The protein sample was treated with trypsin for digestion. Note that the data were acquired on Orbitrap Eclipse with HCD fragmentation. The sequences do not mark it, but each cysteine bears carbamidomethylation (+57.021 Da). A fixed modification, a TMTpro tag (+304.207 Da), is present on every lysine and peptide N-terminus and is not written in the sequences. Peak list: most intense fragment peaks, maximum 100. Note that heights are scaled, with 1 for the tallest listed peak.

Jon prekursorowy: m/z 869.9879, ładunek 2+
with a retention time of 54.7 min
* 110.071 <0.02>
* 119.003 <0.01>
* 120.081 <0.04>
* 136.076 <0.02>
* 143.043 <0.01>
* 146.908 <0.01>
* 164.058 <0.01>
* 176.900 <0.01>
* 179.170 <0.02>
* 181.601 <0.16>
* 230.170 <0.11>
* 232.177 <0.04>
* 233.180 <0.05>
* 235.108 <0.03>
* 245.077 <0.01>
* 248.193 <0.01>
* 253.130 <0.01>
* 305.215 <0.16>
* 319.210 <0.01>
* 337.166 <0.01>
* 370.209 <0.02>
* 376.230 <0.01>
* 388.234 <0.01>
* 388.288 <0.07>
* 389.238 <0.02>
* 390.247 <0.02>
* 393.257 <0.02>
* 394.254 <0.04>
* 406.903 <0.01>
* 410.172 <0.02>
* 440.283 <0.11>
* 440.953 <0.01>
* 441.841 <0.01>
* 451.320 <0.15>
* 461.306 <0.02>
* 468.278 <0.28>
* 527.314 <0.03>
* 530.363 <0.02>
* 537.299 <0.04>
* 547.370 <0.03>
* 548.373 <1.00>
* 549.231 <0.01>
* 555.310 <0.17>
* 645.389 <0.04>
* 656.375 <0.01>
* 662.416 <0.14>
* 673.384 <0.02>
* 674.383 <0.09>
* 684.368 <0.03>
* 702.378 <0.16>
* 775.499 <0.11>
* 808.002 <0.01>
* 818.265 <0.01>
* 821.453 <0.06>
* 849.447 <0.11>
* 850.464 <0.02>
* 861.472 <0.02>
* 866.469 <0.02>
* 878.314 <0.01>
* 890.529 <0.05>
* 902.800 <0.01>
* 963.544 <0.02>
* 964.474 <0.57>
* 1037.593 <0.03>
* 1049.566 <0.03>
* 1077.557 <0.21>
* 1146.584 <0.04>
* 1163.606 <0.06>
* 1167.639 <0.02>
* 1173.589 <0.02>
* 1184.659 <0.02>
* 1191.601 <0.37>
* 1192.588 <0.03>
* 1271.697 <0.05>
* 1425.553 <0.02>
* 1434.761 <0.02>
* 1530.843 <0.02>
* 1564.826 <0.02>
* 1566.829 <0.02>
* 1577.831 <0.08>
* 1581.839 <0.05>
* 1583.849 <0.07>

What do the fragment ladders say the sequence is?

The precursor m/z of 869.9879 at charge 2+ translates to a neutral mass of 1737.961 Da.

Series: y; read from: C-terminus; start: water plus a proton (19.018):
y1 451.320: +432.302 = K(+304.21)
y2 548.373: +97.053 = P
y3 662.416: +114.043 = N
y4 775.499: +113.083 = L/I
y5 890.529: +115.030 = D
y6 1037.593: +147.064 = F
y7 1184.659: +147.066 = F
y8 1271.697: +87.038 = S
Interval from the last y ion to the full peptide (MH+): 467.27 = Y with the terminal +304.21

From the N-terminus, the b series, with one proton (1.007) as its origin:
b1 468.278: +467.271 = Y with the terminal +304.21
b2 555.310: +87.032 = S
b3 702.378: +147.068 = F
b4 849.447: +147.069 = F
b5 964.474: +115.027 = D
b6 1077.557: +113.083 = L/I
b7 1191.601: +114.044 = N
Step from the last b ion to MH+ less water: 529.36 = tentatively K(+304.21) + P, order unknown

The peptide YSFFDLNPK is the match, with a theoretical mass of 1737.959 Da. These steps cannot tell L from I.

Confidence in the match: very high, 99%
Explained peaks: y1+ at 451.32; y2+ at 548.37; y3+ at 662.42; y4+ at 775.50; y5+ at 890.53; y6+ at 1037.59; y7+ at 1184.66; y8+ at 1271.70; b1+ at 468.28; b2+ at 555.31; b3+ at 702.38; b4+ at 849.45; b5+ at 964.47; b6+ at 1077.56; b7+ at 1191.60; y2-H2O+ at 530.36; y3-NH3+ at 645.39; y7-NH3+ at 1167.64; b2-H2O+ at 537.30; b3-H2O+ at 684.37; b7-H2O+ at 1173.59; a1+ at 440.28; a2+ at 527.31; a3+ at 674.38; a4+ at 821.45; a6+ at 1049.57; a7+ at 1163.61; precursor-NH3++ at 861.47; int. SF at 235.11; int. FFD at 410.17; imm(F) at 120.08; imm(Y) at 136.08; whole tag at 305.22